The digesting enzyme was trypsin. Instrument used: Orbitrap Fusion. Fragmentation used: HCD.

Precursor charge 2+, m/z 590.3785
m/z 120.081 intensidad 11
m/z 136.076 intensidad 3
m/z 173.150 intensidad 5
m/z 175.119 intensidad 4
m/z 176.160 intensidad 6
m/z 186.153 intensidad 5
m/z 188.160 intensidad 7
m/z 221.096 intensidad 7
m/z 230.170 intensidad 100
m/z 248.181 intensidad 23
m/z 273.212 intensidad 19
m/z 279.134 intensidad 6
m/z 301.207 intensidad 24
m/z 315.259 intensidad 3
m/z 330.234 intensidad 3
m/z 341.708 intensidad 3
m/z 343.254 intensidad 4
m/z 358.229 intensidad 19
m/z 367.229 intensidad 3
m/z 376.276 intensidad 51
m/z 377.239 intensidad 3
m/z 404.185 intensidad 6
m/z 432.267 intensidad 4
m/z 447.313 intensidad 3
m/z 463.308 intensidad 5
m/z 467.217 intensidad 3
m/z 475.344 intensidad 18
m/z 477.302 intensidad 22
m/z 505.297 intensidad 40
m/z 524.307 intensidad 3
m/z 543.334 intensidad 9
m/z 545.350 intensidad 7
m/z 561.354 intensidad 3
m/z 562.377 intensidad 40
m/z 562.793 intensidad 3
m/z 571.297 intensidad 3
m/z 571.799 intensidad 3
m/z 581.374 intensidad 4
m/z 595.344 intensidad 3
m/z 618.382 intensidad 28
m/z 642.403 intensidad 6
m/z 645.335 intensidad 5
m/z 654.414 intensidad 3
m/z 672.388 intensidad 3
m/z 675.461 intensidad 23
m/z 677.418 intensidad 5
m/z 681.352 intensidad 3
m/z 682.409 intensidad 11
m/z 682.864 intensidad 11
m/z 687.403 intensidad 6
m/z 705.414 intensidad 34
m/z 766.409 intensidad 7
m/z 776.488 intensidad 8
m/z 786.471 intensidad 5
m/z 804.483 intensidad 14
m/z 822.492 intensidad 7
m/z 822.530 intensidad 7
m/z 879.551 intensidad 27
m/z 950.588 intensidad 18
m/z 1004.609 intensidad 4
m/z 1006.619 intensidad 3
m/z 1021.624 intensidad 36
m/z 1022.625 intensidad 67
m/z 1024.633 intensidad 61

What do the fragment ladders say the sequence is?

Precursor record: m/z 590.3785 | charge 2+ | neutral mass 1178.742 Da.

Take water plus a proton (19.018) as the start and read the y series from the C-terminus:
y1 376.276: +357.258 = K(+229.16)
y2 475.344: +99.068 = V
y3 562.377: +87.033 = S
y4 675.461: +113.084 = L/I
y5 822.530: +147.069 = F
y6 879.551: +57.021 = G
MH+ - last y ion: 300.20 = A with the terminal +229.16

b ladder from the N-terminus, baseline proton = 1.007:
b1 301.207: +300.200 = A with the terminal +229.16
b2 358.229: +57.022 = G
b3 505.297: +147.068 = F
b4 618.382: +113.085 = L/I
b5 705.414: +87.032 = S
b6 804.483: +99.069 = V
Between the last b ion and the whole peptide (MH+ - H2O): 357.26 = K(+229.16)

The matching peptide is (+229.16)-AGFLSVK(+229.16); 1178.743 Da is its calculated mass. The masses do not tell L from I, so that choice is not read from the ladders.

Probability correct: 0.99
Peak labels: 376.28 -> y1+ +K(+229.16) | 475.34 -> y2+ +V | 562.38 -> y3+ +S | 675.46 -> y4+ +L | 822.53 -> y5+ +F | 879.55 -> y6+ +G | 301.21 -> b1+ +(+229.16)-A | 358.23 -> b2+ +G | 505.30 -> b3+ +F | 618.38 -> b4+ +L | 705.41 -> b5+ +S | 804.48 -> b6+ +V | 545.35 -> y3-NH3+ | 687.40 -> b5-H2O+ | 786.47 -> b6-H2O+ | 273.21 -> a1+ | 330.23 -> a2+ | 477.30 -> a3+ | 677.42 -> a5+ | 776.49 -> a6+ | 581.37 -> precursor-H2O++ | 120.08 -> imm. F | 230.17 -> whole tag